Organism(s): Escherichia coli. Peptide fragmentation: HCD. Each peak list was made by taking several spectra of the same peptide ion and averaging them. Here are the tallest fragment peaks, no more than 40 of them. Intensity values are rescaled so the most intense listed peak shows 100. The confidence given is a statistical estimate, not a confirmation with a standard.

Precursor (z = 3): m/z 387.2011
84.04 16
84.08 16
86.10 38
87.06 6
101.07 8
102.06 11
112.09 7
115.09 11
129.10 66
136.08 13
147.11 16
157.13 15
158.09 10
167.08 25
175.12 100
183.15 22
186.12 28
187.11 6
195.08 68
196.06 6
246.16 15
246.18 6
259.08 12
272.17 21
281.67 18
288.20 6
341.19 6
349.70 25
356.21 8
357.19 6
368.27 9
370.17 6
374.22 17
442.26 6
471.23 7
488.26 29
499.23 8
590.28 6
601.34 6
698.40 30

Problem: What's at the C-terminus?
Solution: Arginine, symbol R.

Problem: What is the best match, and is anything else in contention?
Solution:
#1 EM[+15.9949]GKPINQAR - firm

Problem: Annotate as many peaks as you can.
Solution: 175.12: y1; 246.16: y2; 374.22: y3; 488.26: y4; 601.34: y5; 698.40: y6; 349.70: y6++; 442.26: y8++; 158.09: y1-NH3; 357.19: y3-NH3; 471.23: y4-NH3; 341.19: y6-NH3++; 259.08: b2-H2O; 102.06: a1; 186.12: int. GK; 84.04: imm(E-H2O); 84.08: imm(K-NH3); 86.10: imm(L/I); 87.06: imm(N); 101.07: imm(Q); 112.09: imm(R-NH3)

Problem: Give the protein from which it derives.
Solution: Succinate semialdehyde dehydrogenase [NAD(P)+] Sad (sad, P76149), residues 78 to 87.

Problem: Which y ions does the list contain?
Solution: y1, y2, y3, y4, y5, y6 and y8.